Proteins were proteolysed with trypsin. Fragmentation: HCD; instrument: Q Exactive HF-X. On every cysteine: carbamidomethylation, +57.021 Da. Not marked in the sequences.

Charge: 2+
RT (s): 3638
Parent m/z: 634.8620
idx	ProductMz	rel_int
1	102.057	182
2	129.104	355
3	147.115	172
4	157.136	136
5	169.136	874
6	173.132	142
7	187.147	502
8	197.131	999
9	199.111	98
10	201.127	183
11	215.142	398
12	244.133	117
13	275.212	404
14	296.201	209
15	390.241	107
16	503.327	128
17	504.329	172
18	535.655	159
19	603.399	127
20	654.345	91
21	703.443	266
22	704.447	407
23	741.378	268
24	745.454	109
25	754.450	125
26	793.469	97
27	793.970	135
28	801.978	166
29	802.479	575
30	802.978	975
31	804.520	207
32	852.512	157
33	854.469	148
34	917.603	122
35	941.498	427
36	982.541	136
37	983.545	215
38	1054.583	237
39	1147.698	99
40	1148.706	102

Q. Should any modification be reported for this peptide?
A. No modifications to list.

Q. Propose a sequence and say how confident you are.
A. TLISLSFFANR [very strong]

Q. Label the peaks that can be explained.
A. 187.147 is a2, 197.131 is b2-H2O, 215.142 is b2, 654.345 is y5, 741.378 is y6, 854.469 is y7, 941.498 is y8, 1054.583 is y9

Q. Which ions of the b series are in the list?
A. b2.